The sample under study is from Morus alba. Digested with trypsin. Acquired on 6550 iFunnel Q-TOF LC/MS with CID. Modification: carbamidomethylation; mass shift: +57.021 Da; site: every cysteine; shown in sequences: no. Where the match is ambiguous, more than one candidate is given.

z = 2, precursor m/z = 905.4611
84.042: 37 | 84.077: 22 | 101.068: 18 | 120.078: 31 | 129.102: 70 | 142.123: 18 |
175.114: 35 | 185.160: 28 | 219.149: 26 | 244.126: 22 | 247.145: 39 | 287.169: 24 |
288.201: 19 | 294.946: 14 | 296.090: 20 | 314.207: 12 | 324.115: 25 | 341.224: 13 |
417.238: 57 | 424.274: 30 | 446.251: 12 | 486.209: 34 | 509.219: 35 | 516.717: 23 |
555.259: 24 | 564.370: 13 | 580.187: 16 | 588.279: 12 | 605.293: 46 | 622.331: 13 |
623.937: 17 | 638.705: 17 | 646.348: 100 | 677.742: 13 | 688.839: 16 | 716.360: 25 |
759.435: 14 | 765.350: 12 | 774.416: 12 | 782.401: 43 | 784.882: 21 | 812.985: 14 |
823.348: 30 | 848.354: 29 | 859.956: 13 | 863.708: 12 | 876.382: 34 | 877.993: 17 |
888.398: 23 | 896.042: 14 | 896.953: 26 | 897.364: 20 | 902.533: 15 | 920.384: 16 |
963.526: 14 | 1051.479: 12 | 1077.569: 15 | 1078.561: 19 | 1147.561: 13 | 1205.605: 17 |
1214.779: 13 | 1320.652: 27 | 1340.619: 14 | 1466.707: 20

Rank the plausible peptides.
VFDKDQNGFISAAELR (99%)

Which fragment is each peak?
646.348 → y_6
417.238 → y_3
605.293 → b_5
782.401 → y_14^2
247.145 → b_2
120.078 → imm F
1320.652 → y_12
896.953 → p-17^2
219.149 → a_2
716.360 → y_13-17^2
288.201 → y_2
1205.605 → y_11
688.839 → b_13-17^2
1077.569 → y_10
759.435 → y_7
963.526 → y_9
1147.561 → b_10-17
1051.479 → b_9